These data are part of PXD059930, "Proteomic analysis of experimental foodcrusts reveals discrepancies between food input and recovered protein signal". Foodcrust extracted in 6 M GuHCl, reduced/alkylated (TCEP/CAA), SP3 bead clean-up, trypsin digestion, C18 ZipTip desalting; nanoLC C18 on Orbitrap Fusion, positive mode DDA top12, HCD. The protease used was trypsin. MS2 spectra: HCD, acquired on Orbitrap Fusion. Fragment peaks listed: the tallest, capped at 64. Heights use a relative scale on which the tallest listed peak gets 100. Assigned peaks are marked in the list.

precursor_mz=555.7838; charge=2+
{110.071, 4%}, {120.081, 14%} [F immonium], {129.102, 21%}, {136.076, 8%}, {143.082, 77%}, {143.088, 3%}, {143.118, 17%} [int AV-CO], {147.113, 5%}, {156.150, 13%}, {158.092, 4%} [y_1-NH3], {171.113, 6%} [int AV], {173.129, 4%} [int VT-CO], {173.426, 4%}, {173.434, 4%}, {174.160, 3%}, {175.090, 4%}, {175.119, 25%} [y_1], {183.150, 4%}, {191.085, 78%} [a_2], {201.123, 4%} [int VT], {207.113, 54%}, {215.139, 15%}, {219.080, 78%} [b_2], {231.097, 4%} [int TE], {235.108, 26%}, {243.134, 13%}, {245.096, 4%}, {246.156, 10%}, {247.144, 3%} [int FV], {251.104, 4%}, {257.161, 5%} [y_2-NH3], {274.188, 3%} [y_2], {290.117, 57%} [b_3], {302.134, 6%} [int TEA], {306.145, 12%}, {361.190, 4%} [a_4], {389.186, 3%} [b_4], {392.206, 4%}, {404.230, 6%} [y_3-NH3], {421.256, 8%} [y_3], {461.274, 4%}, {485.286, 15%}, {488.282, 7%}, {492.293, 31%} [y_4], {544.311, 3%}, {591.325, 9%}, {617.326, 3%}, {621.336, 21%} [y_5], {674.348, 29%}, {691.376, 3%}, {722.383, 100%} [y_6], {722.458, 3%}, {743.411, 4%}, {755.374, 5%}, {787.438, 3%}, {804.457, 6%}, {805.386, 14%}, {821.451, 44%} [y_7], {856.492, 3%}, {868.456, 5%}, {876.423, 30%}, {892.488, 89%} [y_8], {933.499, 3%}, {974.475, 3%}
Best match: SMAVTEAFVR (confidence 99%)
Mods: none
Formula: C48H79N13O15S
Monoisotopic mass: 1109.5539 Da
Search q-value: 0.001
Neutral mass: 1109.553 Da